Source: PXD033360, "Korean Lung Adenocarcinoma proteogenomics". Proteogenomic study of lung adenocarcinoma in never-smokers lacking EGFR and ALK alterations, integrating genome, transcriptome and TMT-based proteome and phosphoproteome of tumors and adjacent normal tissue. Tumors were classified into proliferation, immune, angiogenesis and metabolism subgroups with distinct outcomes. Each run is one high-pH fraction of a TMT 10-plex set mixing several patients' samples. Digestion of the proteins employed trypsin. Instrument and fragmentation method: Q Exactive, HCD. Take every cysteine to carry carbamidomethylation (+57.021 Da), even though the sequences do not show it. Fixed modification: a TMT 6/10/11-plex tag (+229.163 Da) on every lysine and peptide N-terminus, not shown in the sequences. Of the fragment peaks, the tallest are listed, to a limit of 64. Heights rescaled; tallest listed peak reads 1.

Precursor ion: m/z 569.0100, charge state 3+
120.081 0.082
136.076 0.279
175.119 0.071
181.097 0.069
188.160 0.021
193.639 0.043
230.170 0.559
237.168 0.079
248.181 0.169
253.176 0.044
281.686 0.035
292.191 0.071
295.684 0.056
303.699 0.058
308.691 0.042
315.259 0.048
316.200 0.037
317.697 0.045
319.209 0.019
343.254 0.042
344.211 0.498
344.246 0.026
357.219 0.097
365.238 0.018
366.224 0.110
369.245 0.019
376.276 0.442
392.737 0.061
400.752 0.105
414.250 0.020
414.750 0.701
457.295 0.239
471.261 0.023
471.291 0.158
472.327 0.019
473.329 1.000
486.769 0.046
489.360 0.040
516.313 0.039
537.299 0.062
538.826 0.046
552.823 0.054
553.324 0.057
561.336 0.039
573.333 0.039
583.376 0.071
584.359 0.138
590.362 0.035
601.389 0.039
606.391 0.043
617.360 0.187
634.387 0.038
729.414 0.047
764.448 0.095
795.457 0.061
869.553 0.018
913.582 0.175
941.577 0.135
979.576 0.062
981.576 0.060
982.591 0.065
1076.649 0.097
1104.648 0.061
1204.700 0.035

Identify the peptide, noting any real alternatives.
RFTPPIYQPK (prob. 99%)

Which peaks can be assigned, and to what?
120.081 [imm(F)]; 136.076 [imm(Y)]; 193.639 [b1^2]; 230.170 [cleaved tag]; 237.168 [y2^2]; 308.691 [b3-H2O^2]; 317.697 [b3^2]; 357.219 [b4-H2O^2]; 366.224 [b4^2]; 376.276 [y1]; 414.750 [b5^2]; 471.261 [internal-PPIY]; 471.291 [b6^2]; 473.329 [y2]; 516.313 [b2-NH3]; 552.823 [b7^2]; 553.324 [b7^2+i]; 583.376 [y3-H2O]; 584.359 [y3-NH3]; 601.389 [y3]; 606.391 [a3]; 617.360 [b3-NH3]; 634.387 [b3]; 764.448 [y4]; 913.582 [a6]; 941.577 [b6]; 1076.649 [a7]; 1104.648 [b7]

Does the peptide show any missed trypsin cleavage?
Yes, 1: after R1.

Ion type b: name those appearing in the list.
b1, b3, b4, b5, b6 and b7.

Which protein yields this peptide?
Large ribosomal subunit protein mL45 (MRPL45, Q9BRJ2), residues 40 to 49.